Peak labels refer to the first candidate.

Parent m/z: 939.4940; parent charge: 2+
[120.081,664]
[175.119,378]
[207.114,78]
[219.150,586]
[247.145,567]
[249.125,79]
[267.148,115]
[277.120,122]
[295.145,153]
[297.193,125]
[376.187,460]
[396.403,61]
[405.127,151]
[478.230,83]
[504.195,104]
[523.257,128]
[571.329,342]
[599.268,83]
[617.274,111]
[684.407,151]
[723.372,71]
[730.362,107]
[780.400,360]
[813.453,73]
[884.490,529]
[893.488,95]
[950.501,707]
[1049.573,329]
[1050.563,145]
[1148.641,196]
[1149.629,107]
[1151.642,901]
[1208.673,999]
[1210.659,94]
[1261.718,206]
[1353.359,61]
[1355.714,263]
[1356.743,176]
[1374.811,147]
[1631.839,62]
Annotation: 175.119 [y1 +R]; 571.329 [y5]; 684.407 [y6 +L]; 813.453 [y7 +E]; 884.490 [y8 +A]; 1151.642 [y11 +PGI]; 1208.673 [y12 +G]; 1355.714 [y13 +F]; 1631.839 [y15 +EF]; 247.145 [b2 +FV]; 376.187 [b3 +E]; 523.257 [b4 +F]; 219.150 [a2]; 249.125 [EF-CO internal]; 267.148 [FF-CO internal]; 277.120 [EF internal]; 295.145 [FF internal]; 120.081 [Imm-F]
Top hit: FVEFFGPGIAELPLADR
ID confidence: 0.99
Other possibilities: nothing close
Modifications: none
Backbone bonds with an ion: 10 of 16
Taxon: Bacillus subtilis

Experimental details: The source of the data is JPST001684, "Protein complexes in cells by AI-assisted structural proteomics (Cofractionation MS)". The sample was taken from Bacillus subtilis subsp. subtilis str. 168. Sample details: strain: 168. Proteolytic enzyme: trypsin. For these measurements the instrument was Q Exactive.